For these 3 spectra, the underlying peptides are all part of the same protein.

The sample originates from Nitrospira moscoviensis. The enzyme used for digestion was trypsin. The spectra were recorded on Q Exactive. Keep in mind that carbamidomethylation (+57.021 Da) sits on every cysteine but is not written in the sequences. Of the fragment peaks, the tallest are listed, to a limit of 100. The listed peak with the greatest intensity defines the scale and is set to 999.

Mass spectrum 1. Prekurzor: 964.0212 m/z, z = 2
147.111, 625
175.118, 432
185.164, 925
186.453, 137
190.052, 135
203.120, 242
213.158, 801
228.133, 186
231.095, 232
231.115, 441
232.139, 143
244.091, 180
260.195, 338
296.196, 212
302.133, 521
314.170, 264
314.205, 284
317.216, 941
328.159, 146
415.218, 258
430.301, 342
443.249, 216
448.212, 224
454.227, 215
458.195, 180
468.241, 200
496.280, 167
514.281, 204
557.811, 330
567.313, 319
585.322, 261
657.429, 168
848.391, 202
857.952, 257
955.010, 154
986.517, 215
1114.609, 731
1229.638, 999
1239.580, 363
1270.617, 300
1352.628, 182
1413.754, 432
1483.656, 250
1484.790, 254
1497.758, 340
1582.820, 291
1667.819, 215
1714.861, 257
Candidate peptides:
1. VLTEAAIN[Deamidated]GREDNLLGLK, near certain
Ions assigned: y1 (147.111); y2 (260.195); y3 (317.216); y4 (430.301); y6 (657.429); y10 (1114.609); y10++ (557.811); y11 (1229.638); y13 (1413.754); y14 (1484.790); y16 (1714.861); y16++ (857.952); b2 (213.158); b3 (314.205); b4 (443.249); b5 (514.281); b6 (585.322); b12 (1270.617); b14 (1497.758); b16 (1667.819); b3-H2O (296.196); b5-H2O (496.280); b6-H2O (567.313); a2 (185.164); p-H2O++ (955.010); int. NL (228.133); int. TE (231.095); int. TEA (302.133); int. LTEA (415.218); int. N[Deamidated]GRE (458.195)

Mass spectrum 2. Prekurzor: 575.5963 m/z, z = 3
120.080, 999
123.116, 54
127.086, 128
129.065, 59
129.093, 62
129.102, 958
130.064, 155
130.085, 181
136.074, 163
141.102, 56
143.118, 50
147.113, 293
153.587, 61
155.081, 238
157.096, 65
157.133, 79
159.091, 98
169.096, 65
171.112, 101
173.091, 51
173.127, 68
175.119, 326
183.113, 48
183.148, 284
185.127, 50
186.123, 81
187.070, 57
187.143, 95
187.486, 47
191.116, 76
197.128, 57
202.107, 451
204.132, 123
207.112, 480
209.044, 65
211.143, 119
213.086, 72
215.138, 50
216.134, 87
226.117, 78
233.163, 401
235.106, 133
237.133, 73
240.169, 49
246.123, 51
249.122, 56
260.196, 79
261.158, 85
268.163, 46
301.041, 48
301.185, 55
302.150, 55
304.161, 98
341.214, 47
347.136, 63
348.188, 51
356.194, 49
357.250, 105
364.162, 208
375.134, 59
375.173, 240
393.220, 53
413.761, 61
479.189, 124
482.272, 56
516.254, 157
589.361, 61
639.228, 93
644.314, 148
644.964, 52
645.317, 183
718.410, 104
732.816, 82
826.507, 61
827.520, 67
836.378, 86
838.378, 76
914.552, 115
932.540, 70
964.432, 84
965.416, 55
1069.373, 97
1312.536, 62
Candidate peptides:
1. IFGPIKDWECN[Deamidated]CGK, near certain
Ions assigned: y1 (147.113); y2 (204.132); y3 (364.162); y4 (479.189); y5 (639.228); y8 (1069.373); y12++ (732.816); b2 (261.158); y1-H2O (129.102); y1-NH3 (130.085); y2-H2O (186.123); y3-NH3 (347.136); a2 (233.163); int. GPI (268.163); int. FGP (302.150); Imm-F (120.080); Imm-W (159.091)

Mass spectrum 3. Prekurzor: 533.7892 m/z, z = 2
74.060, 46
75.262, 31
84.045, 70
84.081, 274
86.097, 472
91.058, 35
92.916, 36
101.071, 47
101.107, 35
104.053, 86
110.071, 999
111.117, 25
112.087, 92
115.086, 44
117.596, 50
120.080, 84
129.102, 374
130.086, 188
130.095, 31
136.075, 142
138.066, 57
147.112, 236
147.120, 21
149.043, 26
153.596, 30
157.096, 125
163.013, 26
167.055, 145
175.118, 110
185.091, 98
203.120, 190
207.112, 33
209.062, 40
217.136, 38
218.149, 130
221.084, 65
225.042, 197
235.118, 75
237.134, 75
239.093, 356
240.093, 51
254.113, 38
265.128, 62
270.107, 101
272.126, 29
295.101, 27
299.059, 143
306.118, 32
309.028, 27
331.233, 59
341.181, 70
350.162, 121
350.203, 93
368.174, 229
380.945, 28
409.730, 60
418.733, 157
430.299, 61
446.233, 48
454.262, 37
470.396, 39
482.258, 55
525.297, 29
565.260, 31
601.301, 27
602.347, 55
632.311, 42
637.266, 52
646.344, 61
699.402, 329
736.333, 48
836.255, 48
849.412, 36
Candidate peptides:
1. MVHPGDVLAK, near certain
Ions assigned: y1 (147.112); y2 (218.149); y3 (331.233); y4 (430.299); y6 (602.347); y7 (699.402); y7++ (350.203); y8++ (418.733); b3 (368.174); b6 (637.266); b7 (736.333); b8 (849.412); y1-H2O (129.102); y1-NH3 (130.086); y8-H2O++ (409.730); b3-H2O (350.162); a2 (203.120); int. HP (235.118); int. VH (237.134); int. PGD (270.107); int. PGDVL (482.258); Imm-K-NH3 (84.081); Imm-L/I (86.097); Imm-K (101.107); Imm-M (104.053); Imm-H (110.071)

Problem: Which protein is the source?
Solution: DNA-directed RNA polymerase subunit beta' (rpoC, A0A0K2G9J9).

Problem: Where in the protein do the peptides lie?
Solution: IFGPIKDWECNCGK (61-74), MVHPGDVLAK (1104-1113), VLTEAAINGREDNLLGLK (1320-1337).

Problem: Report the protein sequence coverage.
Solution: They cover 3% of the protein, 42 of its 1395 residues.